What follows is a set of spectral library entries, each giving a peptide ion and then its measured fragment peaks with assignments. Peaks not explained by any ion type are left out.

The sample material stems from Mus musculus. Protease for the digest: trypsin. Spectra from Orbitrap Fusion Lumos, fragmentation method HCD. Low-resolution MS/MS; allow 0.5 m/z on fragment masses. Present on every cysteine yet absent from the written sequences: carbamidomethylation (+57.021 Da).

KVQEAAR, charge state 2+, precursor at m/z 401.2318
1. 101.1 -- 4 (a1)
2. 175.1 -- 19 (y1)
3. 200.2 -- 5 (a2)
4. 210.2 -- 5 (b2-H2O)
5. 211.2 -- 7 (b2-NH3)
6. 228.2 -- 10 (b2)
7. 246.2 -- 3 (y2)
8. 317.2 -- 14 (y3)
9. 338.2 -- 4 (b3-H2O)
10. 428.2 -- 4 (y4-H2O)
11. 446.2 -- 21 (y4)
12. 447.2 -- 5 (y4 M+1)
13. 539.2 -- 3 (b5-NH3)
14. 556.2 -- 10 (b5 or y5-H2O)
15. 557.3 -- 16 (y5-NH3)
16. 558.2 -- 6 (y5-NH3 M+1)
17. 574.3 -- 100 (y5)
18. 575.3 -- 28 (y5 M+1)
19. 656.3 -- 4 (y6-NH3)
20. 673.3 -- 80 (y6)
21. 674.3 -- 28 (y6 M+1)
Match probability: 99%